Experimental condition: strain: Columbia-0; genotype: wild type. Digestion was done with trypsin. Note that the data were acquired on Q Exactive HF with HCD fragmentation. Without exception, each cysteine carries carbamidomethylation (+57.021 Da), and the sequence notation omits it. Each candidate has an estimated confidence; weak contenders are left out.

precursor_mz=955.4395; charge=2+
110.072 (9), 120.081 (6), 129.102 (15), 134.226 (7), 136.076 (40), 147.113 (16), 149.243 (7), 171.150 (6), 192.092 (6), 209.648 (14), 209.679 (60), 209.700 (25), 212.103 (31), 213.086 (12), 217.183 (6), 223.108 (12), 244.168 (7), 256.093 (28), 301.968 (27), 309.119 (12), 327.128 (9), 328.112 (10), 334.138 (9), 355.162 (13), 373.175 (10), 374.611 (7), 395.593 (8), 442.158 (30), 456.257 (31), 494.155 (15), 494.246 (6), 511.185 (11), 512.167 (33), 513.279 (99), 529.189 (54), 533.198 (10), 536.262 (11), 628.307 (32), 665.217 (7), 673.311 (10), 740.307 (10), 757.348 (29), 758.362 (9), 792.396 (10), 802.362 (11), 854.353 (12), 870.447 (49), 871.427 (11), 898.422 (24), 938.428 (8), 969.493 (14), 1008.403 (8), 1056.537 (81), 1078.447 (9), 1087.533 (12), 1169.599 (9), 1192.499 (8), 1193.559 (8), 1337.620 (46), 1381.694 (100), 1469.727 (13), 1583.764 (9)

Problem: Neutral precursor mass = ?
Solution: 1908.864 Da, obtained as 2 × (m/z − 1.00728).

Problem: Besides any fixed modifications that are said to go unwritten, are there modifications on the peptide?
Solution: Modifications to report: none.

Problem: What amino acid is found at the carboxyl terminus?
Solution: Residue: arginine (R).

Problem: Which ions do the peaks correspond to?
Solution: {"y4": 456.257, "y5 +G": 513.279, "y6 +D": 628.307, "y7 +E": 757.348, "y9 +VL": 969.493, "y10 +S": 1056.537, "y13 +PDI": 1381.694, "y15 +DS": 1583.764, "y17(2+) +PD": 898.422, "b2 +NP": 212.103, "b3 +D": 327.128, "b4 +D": 442.158, "b5 +S": 529.189, "b8 +PDI": 854.353, "b3-18": 309.119, "b5-18": 511.185, "b5-17": 512.167, "int. PD": 213.086, "int. PDD": 328.112}

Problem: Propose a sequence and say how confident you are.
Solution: NPDDSPDISVLEDGPPSR
ID confidence: 99%

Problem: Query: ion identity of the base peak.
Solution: The annotation at m/z 1381.694 is y13, which stands for the last 13 residues (PDISVLEDGPPSR), charge 1+.

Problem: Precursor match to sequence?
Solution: Calculated m/z 955.4423 implies an error of -3.0 ppm.